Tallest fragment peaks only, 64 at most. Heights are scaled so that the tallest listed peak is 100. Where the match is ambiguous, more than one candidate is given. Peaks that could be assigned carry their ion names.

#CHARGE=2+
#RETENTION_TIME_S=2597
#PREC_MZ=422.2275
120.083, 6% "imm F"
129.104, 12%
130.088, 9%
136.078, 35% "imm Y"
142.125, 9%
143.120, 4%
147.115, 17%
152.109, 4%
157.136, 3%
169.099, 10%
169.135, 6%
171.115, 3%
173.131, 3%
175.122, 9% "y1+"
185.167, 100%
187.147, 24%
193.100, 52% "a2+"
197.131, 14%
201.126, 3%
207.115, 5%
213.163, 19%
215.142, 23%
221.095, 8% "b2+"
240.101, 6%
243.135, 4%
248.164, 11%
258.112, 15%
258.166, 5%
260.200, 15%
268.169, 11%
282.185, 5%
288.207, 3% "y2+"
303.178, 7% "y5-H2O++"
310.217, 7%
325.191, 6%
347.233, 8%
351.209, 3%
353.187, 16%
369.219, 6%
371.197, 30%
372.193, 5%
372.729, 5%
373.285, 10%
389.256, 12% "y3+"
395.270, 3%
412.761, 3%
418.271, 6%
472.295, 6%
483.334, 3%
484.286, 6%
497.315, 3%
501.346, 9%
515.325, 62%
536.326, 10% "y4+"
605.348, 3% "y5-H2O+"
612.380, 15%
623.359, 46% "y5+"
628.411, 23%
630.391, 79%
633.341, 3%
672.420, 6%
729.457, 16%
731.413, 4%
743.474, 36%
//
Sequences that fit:
- GYSFTLR (prob. 99%)
Modifications: none; Elemental formula: C39H58N10O11; Precursor error: +14.0 ppm; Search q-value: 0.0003

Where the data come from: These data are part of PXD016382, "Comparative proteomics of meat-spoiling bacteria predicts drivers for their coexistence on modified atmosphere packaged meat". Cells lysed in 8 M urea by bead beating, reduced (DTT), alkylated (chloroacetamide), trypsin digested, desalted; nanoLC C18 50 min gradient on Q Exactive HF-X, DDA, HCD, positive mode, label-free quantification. The sample: material: bacterial cells; medium: meat simulation medium; time: exponential growth phase. The protease here was trypsin. Acquired on Q Exactive HF-X with HCD.